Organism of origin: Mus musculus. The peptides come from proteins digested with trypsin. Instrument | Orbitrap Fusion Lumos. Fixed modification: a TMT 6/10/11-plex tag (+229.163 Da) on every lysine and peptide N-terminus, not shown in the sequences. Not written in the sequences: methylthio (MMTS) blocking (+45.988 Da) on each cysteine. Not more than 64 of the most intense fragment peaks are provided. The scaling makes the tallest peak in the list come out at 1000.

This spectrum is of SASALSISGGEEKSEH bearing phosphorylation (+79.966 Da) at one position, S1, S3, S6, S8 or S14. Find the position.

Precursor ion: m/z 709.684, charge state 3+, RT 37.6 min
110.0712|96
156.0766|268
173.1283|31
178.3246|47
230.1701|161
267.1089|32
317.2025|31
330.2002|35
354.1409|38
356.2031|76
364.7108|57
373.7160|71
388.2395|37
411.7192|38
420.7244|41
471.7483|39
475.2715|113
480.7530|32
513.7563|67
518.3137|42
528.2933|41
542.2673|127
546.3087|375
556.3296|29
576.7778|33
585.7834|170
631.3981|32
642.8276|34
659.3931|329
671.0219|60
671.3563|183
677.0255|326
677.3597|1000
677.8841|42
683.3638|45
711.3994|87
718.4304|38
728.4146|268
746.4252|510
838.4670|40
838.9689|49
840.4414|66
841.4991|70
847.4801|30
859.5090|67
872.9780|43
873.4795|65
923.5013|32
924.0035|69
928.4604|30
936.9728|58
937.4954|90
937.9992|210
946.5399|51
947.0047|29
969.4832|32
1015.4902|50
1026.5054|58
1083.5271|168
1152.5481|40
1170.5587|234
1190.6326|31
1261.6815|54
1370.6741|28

The signal assigned to b13^2 at 838.4670 and b8 at 946.5399 is compatible with S14 and not with S8. Evidence: b6 at 746.4252, b7 at 859.5090 and b8 at 946.5399. Fits S14. Does not fit S6. Localization to S14 is in line with b4 at 546.3087, b5 at 659.3931 and b6 at 746.4252; localization to S3 is not. The modification is located at S14, i.e. SASALSISGGEEKS(+79.97)EH.

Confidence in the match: 0.99
Peak annotations:
110.0712 → H immonium
156.0766 → y1
230.1701 → tag ion
267.1089 → y2-H2O
317.2025 → b1
354.1409 → y3-H3PO4
356.2031 → y4-H3PO4^2
388.2395 → b2
420.7244 → y5-H3PO4^2
475.2715 → b3
513.7563 → y7-H3PO4^2
518.3137 → a4
528.2933 → b4-H2O
542.2673 → y8-H3PO4^2
546.3087 → b4
585.7834 → y9-H3PO4^2
631.3981 → a5
659.3931 → b5
677.0255 → precursor-H3PO4^3
711.3994 → y4-H3PO4
718.4304 → a6
728.4146 → b6-H2O
746.4252 → b6
838.4670 → b13^2
838.9689 → b13^2 isotope
840.4414 → y5-H3PO4
841.4991 → b7-H2O
859.5090 → b7
872.9780 → b14-H3PO4^2
873.4795 → b14-H3PO4^2 isotope
937.4954 → b15-H3PO4^2
946.5399 → b8
969.4832 → y6-H3PO4
1026.5054 → y7-H3PO4
1083.5271 → y8-H3PO4
1170.5587 → y9-H3PO4
1370.6741 → y11-H3PO4